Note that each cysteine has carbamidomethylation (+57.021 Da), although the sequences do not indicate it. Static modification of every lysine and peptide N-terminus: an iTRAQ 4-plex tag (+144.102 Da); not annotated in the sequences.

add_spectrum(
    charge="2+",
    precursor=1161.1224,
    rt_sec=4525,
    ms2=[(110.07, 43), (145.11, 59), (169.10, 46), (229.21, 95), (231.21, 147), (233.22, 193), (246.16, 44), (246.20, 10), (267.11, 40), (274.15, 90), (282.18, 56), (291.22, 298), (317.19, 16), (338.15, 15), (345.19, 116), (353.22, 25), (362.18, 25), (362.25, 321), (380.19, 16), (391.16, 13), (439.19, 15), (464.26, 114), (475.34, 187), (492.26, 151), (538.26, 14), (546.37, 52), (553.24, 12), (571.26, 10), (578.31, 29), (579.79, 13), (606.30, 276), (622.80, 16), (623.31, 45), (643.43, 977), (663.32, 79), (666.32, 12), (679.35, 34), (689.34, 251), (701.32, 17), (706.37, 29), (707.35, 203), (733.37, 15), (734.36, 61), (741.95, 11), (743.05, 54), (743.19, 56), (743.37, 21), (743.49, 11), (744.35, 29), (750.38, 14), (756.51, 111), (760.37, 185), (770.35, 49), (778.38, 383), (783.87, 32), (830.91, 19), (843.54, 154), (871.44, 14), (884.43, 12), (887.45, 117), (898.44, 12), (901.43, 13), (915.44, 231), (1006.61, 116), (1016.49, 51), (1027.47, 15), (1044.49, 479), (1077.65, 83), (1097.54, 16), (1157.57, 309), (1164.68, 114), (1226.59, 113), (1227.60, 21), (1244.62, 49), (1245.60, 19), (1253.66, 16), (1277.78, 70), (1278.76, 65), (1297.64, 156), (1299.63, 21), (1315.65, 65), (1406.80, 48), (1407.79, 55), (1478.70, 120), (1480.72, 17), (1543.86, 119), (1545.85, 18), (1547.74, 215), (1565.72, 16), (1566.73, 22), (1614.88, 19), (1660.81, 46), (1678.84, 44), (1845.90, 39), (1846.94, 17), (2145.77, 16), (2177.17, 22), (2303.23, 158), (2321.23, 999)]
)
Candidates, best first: {"EAFNTAHEISAYSLPALAK": "99%"}
Monoisotopic mass: 2320.2307 Da | Error: -0.2 ppm | Explained intensity: 83% | Cleavages seen: 18 of 18 | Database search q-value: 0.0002 | Protein match: Enoyl-[acyl-carrier-protein] reductase [NADH] (fabI, A0A1D3INF0) | Taxon: Neisseria gonorrhoeae | Precursor neutral mass: 2320.230 Da
Interpreted peaks:
- 2321.23: parent
- 643.43: y5
- 1044.49: b8
- 778.38: b6
- 362.25: y2
- 1157.57: b9
- 291.22: y1
- 606.30: b4
- 689.34: b5-H2O
- 915.44: b7
- 1547.74: b13-H2O
- 707.35: b5
- 475.34: y3
- 760.37: b6-H2O
- 1297.64: b11-H2O
- 843.54: y7
- 492.26: b3
- 1478.70: b12
- 1543.86: y13
- 887.45: a7
- 345.19: b2
- 1006.61: y8
- 1164.68: y10
- 464.26: a3
- 1226.59: b10-H2O
- 756.51: y6
- 274.15: b1
- 1077.65: y9
- 1315.65: b11
- 145.11: cleaved tag
- 282.18: internal LPA
- 1407.79: y12 isotope
- 546.37: y4
- 1016.49: a8
- 1244.62: b10
- 1406.80: y12
- 1660.81: b14-H2O
- 169.10: internal PA
- 1678.84: b14
- 246.16: a1
- 110.07: imm(H)
- 267.11: internal HE
- 679.35: a5
- 578.31: a4
- 362.18: internal HEI-H2O
- 353.22: internal PALA
- 1566.73: b13 isotope
- 830.91: b14-H2O++
- 380.19: internal HEI
- 317.19: a2
- 622.80: b10++
- 1565.72: b13
- 439.19: internal TAHE
- 338.15: internal AHE
- 1027.47: b8-NH3

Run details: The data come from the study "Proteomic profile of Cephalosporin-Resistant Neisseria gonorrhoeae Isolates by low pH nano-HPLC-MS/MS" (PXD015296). Origin (species): Neisseria gonorrhoeae. The sample: material: cells; medium: GC agar; time: 20 h growth; extract: whole-cell lysate, tryptic peptides; itraq channels: reference strain ATCC 49226 (114) and three cephalosporin-resistant clinical isolates (115, 116, 117). Protein cleavage by trypsin. The instrument used was Q Exactive.